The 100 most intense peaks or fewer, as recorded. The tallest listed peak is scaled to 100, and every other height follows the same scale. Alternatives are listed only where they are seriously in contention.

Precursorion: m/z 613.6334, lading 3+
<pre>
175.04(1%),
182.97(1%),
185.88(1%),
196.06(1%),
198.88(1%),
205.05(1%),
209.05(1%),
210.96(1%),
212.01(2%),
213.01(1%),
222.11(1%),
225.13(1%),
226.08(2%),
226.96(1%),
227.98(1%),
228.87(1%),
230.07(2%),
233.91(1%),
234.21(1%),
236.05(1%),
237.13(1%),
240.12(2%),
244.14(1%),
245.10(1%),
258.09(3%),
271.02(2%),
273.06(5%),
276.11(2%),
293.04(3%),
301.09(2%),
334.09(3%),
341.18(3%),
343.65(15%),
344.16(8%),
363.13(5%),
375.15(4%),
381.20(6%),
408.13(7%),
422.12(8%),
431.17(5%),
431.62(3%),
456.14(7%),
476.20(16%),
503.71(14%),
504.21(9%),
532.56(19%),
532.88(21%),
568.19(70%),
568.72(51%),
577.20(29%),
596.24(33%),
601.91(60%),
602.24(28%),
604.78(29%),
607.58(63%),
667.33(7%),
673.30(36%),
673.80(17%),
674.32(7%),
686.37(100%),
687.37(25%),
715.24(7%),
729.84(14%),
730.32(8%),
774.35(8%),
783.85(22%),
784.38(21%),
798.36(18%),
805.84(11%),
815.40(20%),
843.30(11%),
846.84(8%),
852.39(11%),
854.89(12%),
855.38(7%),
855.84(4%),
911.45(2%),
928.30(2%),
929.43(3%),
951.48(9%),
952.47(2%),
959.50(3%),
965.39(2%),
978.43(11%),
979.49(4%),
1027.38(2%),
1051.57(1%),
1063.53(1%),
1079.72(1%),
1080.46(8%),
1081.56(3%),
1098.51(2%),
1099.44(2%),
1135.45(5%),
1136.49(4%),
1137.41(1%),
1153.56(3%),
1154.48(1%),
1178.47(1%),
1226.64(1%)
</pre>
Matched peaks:
| m/z | ion |
|---|---|
| 686.37 | y7 |
| 343.65 | y7++ |
| 815.40 | y8 +E |
| 408.13 | y8++ |
| 978.43 | y9 +Y |
| 673.30 | y12++ +VMH |
| 729.84 | y13++ +L |
| 532.88 | y14+++ +H |
| 855.38 | y15++ +N |
| 381.20 | b3 +ENH |
| 1153.56 | b9 |
| 577.20 | b9++ |
| 846.84 | b15++ |
| 258.09 | y2-NH3 |
| 1098.51 | y10-NH3 |
| 476.20 | b4-H2O |
| 843.30 | b7-H2O |
| 503.71 | b8-H2O++ |
| 1135.45 | b9-H2O |
| 568.19 | b9-H2O++ |
| 798.36 | y14++ or y8-NH3 |
| 607.58 | precursor-H2O+++ |
| 687.37 | y7 iso1 |
| 979.49 | y9 iso1 |
| 1154.48 | b9 iso1 |
Putative IDs:
- ENHLVMHYEPGSVAQK	very strong
Modified residues: none | Formula: C80H123N23O25S | Bond coverage: 8 of 15 | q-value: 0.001 | Organism: Acidithiobacillus caldus | Measured neutral mass: 1837.878 Da | Residues the ladder does not order: V5-H7, P10-Q15

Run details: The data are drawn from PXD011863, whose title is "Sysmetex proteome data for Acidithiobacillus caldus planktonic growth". The sample was taken from Acidithiobacillus caldus. Experimental condition: material: planktonic cells. Protein cleavage by trypsin. Instrument | LTQ Orbitrap Elite. Fragment masses are of low resolution, good to about 0.5 m/z.